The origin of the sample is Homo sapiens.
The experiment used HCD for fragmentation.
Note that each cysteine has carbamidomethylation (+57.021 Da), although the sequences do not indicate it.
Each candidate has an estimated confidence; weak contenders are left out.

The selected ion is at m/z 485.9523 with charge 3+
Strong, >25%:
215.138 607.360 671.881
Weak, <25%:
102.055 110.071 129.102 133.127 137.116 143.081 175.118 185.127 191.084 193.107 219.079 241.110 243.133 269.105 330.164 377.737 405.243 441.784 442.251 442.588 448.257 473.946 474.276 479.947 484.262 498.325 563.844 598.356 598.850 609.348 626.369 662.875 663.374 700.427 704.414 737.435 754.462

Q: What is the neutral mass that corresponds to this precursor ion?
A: (m/z − 1.00728) × 3 = 1454.835 Da.

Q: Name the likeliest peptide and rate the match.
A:
  LESMIKKPRPTR	0.99

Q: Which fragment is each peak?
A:
ion	m/z
y10^2+	607.360
y11^2+	671.881
a2	215.138
b2	243.133
y8^2+	498.325
y9^2+	563.844
y10^3+	405.243
y7^2+	441.784
y11-NH3^2+	663.374
y11-H2O^2+	662.875
y10-NH3^2+	598.850
y6^2+	377.737
y5-NH3	609.348
p-H2O^3+	479.947
immonium E	102.055
y1	175.118
y5	626.369
y11^3+	448.257
int SM-CO	191.084
b3	330.164
int SM	219.079
y10-H2O^2+	598.356
y6-NH3	737.435
y6	754.462